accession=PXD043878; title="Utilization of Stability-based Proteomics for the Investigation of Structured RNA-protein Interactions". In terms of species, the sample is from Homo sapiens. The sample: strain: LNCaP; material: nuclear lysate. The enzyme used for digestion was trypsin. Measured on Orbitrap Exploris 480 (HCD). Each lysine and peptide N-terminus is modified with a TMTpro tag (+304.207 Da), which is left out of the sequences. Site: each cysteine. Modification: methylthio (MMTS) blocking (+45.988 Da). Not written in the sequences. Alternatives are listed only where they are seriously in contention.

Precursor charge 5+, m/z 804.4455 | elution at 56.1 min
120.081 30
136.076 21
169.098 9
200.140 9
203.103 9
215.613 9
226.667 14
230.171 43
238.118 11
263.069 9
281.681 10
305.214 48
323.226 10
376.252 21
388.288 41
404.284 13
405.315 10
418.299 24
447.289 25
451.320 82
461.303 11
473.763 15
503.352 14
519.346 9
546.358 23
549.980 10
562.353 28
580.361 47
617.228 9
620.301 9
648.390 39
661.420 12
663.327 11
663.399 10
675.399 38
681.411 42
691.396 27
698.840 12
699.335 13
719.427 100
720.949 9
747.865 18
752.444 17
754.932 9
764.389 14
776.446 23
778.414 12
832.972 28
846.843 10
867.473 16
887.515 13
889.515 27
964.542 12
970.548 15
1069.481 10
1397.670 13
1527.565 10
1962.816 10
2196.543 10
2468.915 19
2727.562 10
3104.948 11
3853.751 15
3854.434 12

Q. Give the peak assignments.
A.
* 451.320 = y1 +K
* 580.361 = y2 +E
* 681.411 = y3 +T
* 752.444 = y4 +A
* 867.473 = y5 +D
* 418.299 = b1 +I
* 519.346 = b2 +T
* 648.390 = b3 +E
* 719.427 = b4 +A
* 887.515 = b6 +PA
* 832.972 = b10++
* 889.515 = b11++ +I
* 970.548 = b18+++
* 562.353 = y2-H2O
* 281.681 = y2-H2O++
* 663.399 = y3-H2O
* 661.420 = EVK internal
* 691.396 = EKE internal
* 305.214 = whole tag

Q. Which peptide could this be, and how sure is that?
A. ITEAPASEKEIVEVKEENIEDATEK
How sure: near certain, 99%